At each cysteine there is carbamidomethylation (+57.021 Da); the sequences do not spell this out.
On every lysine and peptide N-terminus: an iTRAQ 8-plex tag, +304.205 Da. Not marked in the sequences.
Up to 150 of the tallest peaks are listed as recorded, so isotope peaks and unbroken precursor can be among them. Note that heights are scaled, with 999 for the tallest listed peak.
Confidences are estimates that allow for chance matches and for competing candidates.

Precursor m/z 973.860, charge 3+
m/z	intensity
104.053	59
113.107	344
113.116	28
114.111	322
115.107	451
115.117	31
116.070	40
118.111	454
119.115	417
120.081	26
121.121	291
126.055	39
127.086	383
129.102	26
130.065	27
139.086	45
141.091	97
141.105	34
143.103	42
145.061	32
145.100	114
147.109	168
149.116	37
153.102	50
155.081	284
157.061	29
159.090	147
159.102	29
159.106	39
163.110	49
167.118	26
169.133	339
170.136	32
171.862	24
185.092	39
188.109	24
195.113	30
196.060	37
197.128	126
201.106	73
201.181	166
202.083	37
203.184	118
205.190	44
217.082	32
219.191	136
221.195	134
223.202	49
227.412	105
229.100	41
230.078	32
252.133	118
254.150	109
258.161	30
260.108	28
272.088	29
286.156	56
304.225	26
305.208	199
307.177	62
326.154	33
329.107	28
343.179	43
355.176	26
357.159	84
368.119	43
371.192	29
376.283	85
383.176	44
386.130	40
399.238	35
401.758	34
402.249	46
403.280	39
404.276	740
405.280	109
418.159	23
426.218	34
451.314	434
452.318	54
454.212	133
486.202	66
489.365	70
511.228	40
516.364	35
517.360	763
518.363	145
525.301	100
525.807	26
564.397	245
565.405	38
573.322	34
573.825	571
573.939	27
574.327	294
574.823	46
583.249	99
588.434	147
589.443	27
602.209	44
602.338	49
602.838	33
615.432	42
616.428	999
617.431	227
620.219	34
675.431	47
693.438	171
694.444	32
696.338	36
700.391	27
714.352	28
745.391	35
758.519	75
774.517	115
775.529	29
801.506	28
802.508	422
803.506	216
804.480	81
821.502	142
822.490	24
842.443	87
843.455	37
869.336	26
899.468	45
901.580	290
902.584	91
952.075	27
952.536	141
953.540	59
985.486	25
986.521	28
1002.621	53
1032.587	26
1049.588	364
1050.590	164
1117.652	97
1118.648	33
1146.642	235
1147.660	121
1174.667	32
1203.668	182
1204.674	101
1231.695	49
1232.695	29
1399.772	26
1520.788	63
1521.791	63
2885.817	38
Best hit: VLVWVTDGGSSDPVGPPMQELK, 99%
Modifications: only the fixed ones
Formula: C117[13C]14H211N31[15N]2O39S
Monoisotopic mass: 2918.5673 Da
Bonds covered: 18 of 21
Species: Capra hircus
Neutral mass: 2918.558 Da
Assignments: 616.428: b3+; 517.360: b2+; 404.276: b1+; 573.825: y7++; 118.111: reporter; 115.107: reporter; 451.314: y1+; 802.508: b4+; 119.115: reporter; 127.086: internal GP-CO; 1049.588: y6+; 113.107: reporter; 169.133: internal PV-CO; 114.111: reporter; 574.327: y7++ M+1; 121.121: reporter; 901.580: b5+; 155.081: internal GP; 564.397: y2+; 1146.642: y7+; 617.431: b3+ M+1; 803.506: b4+ M+1; 305.208: tag ion; 1203.668: y8+; 693.438: y3+; 1050.590: y6+ M+1; 159.090: W immonium; 588.434: a3+; 518.363: b2+ M+1; 821.502: y4+; 952.536: y5+; 454.212: internal PPMQ; 197.128: internal PV; 252.133: internal GPP; 774.517: a4+; 405.280: b1+ M+1; 254.150: internal PVG; 1204.674: y8+ M+1; 525.301: y6++; 583.249: internal PPMQE; 1117.652: b7+; 902.584: b5+ M+1; 376.283: a1+; 357.159: internal PMQ; 804.480: y4-NH3+; 201.106: internal PM-CO; 489.365: a2+; 486.202: internal PMQE; 1521.791: b12+ M+1; 1520.788: b12+; 104.053: M immonium; 953.540: y5+ M+1; 452.318: y1+ M+1; 1002.621: b6+; 1231.695: b9+; 602.338: y8++; 675.431: y3-H2O+; 402.249: y4-H2O++; 229.100: internal PM; 565.405: y2+ M+1; 696.338: internal PPMQEL; 399.238: internal LVW; 1118.648: b7+ M+1; 602.838: y8++ M+1; 326.154: internal PPM; 217.082: internal TD; 230.078: internal DGG; 1174.667: b8+; 170.136: internal PV-CO M+1; 694.444: y3+ M+1; 145.061: internal GS; 115.117: reporter; 195.113: internal PP; 1232.695: b9+ M+1; 371.192: internal QEL; 113.116: reporter; 700.391: y10++; 589.443: a3+ M+1; 1399.772: y10+; 167.118: internal PP-CO; 525.807: y6++ M+1

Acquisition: The analysed material came from Capra hircus. The sample: strain: Anhui white goat; material: ovary; itraq mix: prepubertal and pubertal ovaries. Protease for the digest: trypsin. The experiment used Q Exactive HF as its mass spectrometer.